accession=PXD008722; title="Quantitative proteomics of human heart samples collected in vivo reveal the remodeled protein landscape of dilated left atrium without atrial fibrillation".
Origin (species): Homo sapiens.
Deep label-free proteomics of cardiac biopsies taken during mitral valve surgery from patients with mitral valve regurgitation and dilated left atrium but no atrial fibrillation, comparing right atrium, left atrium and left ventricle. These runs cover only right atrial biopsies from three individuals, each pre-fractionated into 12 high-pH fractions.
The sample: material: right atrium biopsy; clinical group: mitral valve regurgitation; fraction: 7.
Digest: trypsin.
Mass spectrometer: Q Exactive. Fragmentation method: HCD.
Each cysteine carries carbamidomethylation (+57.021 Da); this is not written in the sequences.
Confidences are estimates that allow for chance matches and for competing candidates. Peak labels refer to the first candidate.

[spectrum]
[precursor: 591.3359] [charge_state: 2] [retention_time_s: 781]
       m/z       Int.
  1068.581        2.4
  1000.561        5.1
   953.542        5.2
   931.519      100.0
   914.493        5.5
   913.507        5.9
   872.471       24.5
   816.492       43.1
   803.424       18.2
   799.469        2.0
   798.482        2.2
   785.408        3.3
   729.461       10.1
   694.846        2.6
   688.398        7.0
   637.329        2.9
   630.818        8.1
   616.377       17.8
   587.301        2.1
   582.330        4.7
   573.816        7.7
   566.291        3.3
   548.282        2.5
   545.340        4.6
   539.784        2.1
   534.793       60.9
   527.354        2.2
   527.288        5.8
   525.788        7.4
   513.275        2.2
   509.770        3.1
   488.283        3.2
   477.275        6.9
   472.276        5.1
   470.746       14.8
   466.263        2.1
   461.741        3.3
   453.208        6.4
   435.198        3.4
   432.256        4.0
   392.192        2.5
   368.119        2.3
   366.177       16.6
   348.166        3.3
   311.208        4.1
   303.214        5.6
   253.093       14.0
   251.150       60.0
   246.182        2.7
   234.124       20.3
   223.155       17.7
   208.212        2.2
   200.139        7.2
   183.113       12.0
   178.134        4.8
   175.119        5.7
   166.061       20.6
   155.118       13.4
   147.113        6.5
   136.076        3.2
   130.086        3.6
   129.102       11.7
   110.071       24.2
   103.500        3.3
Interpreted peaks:
y1 +K 147.113
y2 +R 303.214
y3 +E 432.256
y4 +I 545.340
y5 +A 616.377
y6 +L 729.461
y7 +S 816.492
y8 +D 931.519
y8++ 466.263
y9 +H 1068.581
y9++ 534.793
b2 +LH 251.150
b3 +D 366.177
b4 +S 453.208
b5 +L 566.291
b6 +A 637.329
y1-H2O 129.102
y1-NH3 130.086
y7-H2O 798.482
y7-NH3 799.469
y8-H2O 913.507
y8-NH3 914.493
y9-H2O++ 525.788
b3-H2O 348.166
b4-H2O 435.198
b5-H2O 548.282
b9-NH3++ 509.770
a2 223.155
prec-H2O++ 582.330
internal HD 253.093
H immonium 110.071
Rank 1: LHDSLAIERK (confident)
Explained intensity: 66%
Backbone bonds with an ion: 9 of 9
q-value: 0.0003
From protein: Signal peptidase complex subunit 2 (SPCS2, Q15005)
Species: Homo sapiens
Neutral mass: 1180.657 Da
Order not shown by the fragments: none